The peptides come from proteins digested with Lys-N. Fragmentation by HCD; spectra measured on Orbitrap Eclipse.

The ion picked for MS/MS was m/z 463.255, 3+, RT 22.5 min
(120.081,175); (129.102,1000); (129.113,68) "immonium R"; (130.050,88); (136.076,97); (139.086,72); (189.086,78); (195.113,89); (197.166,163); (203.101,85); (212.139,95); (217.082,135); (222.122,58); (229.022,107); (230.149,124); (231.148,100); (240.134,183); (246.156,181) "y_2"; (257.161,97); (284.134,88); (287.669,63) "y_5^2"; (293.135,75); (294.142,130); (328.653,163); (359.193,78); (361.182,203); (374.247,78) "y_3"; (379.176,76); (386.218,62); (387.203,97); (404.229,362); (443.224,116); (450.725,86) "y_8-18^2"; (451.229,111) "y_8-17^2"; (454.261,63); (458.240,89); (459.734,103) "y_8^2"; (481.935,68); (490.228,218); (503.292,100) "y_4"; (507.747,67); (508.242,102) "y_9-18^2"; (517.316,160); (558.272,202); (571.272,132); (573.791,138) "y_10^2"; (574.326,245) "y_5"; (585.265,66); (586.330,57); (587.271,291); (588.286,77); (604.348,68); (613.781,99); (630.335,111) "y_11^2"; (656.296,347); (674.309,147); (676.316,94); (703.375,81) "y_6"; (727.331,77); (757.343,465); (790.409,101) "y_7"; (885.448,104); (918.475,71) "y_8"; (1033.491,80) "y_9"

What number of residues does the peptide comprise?
12 amino acid residues.

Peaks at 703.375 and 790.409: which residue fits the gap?
The observed gap, 87.034, agrees with the residue mass of serine (S), 87.032.

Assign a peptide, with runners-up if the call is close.
KILDQSEAEKAR (confident)

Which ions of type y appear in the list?
y2, y3, y4, y5, y6, y7, y8, y9, y10 and y11.

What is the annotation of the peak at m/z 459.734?
The annotation at m/z 459.734 is y_8^2, which stands for the last 8 residues (QSEAEKAR), charge 2+.